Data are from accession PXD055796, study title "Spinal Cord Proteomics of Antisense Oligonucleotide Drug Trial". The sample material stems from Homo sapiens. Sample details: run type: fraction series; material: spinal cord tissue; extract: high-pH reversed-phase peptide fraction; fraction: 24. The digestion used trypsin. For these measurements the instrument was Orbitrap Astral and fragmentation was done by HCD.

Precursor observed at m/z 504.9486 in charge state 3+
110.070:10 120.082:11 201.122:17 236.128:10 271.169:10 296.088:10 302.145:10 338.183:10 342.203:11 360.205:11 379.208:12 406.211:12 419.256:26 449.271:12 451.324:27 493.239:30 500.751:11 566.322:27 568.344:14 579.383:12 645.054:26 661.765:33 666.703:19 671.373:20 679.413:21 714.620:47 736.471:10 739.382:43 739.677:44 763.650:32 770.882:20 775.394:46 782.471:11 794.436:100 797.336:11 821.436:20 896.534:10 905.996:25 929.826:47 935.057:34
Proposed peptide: (+304.21)-NFLDLISSSGR
How sure: firm
Mods: a TMTpro tag on the N-terminus; Elemental formula: C60[13C]7H110N16[15N]2O21; Monoisotopic mass: 1511.8268 Da; Precursor mass error: -1.9 ppm; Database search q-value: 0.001; Taxon: Homo sapiens; Observed mass: 1511.824 Da
Peak assignments:
y4: 406.211
y5: 493.239
y7^2: 360.205
b1: 419.256
b2: 566.322
b3: 679.413
b4: 794.436
y3-17: 302.145
int. LDL: 342.203
Imm-F: 120.082